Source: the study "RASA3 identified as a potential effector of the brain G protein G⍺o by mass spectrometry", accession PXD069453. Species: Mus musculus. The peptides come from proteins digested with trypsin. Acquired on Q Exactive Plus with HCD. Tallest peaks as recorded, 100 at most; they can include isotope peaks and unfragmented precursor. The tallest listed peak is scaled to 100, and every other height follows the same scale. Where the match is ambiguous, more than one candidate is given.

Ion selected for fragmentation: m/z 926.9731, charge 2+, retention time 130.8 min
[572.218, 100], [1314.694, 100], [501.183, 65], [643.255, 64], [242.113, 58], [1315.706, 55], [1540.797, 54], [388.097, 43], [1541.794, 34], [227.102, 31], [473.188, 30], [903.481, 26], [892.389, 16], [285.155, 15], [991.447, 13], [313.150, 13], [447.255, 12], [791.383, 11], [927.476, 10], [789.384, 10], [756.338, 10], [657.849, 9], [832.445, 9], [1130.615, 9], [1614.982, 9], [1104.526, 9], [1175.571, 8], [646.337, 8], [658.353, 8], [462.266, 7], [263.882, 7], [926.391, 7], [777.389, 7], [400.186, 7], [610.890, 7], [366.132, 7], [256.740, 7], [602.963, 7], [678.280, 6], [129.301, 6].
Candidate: SGPAPEPSGGLAAALDSSLR
Estimated confidence: very likely, 90%
Calculated monoisotopic mass: 1851.9327 Da | Precursor mass error: -0.5 ppm | Share of listed intensity explained: 44% | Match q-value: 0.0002 | From protein: Tetratricopeptide repeat protein 9B (Ttc9b, Q9D6E4) | Position in protein: 42-61 | Residues the ladder does not order: S1-P3, P5-E6, P7-S8, G9-L11, A13-D16, S17-R20
Explained peaks: 1314.694 y14, 242.113 b3, 1315.706 y14 isotope, 1540.797 y16, 1541.794 y16 isotope, 903.481 y9, 285.155 a4, 313.150 b4, 657.849 y14 2+, 832.445 y8, 1130.615 y12, 658.353 y14 2+ isotope, 462.266 y4